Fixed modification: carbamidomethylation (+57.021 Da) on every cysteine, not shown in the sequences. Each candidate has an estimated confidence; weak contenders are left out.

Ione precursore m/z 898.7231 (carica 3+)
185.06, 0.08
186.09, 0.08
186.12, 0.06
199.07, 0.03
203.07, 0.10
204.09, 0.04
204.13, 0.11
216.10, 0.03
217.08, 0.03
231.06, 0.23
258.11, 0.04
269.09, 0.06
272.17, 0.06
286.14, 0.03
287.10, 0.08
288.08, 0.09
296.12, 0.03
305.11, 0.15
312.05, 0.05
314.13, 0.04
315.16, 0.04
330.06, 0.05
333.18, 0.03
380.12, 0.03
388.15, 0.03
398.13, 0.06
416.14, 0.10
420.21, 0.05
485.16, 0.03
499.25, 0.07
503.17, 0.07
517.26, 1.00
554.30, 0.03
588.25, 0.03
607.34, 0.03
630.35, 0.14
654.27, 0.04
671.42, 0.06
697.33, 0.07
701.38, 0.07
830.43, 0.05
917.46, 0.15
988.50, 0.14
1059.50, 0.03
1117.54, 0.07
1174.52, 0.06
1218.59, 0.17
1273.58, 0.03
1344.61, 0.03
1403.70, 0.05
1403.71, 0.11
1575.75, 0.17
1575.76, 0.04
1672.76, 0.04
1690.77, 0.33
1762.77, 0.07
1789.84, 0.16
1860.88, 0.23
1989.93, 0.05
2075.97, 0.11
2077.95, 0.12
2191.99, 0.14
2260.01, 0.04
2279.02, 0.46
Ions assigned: 204.13 y2, 333.18 y3, 420.21 y4, 517.26 y5, 630.35 y6, 701.38 y7, 830.43 y8, 917.46 y9, 988.50 y10, 1117.54 y11, 1218.59 y12, 1403.70 y14, 1575.75 y16, 1690.77 y17, 1789.84 y18, 1860.88 y19, 2075.97 y21, 231.06 b2, 288.08 b3, 416.14 b4, 503.17 b5, 186.12 y2-H2O, 315.16 y3-H2O, 499.25 y5-H2O, 1672.76 y17-H2O, 2260.01 y23-H2O, 398.13 b4-H2O, 485.16 b5-H2O, 203.07 a2, 388.15 a4, 186.09 int GQ, 199.07 int SE-H2O, 216.10 int QS, 217.08 int SE, 286.14 int AVD, 296.12 int PSE-H2O, 314.13 int PSE
Peptide call: DDGQSDSQAVDGDGKTEASEALPSEGK at M+1, 0.65 or DDGQSDSQ(+0.98)AVDGDGKTEASEALPSEGK, 0.20
Protein: Chromogranin-A (Chga, P26339)
Observed mass: 2693.147 Da (M+1 peak)

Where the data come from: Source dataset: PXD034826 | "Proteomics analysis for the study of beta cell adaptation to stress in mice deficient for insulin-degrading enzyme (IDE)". The origin of the sample is Mus musculus. Conditions of this sample: strain: NOD; material: pancreatic islets. The enzyme used for digestion was trypsin. For these measurements the instrument was timsTOF. Peaks come from MaxQuant's processed lists, in which most multiply charged fragments are given as 1+.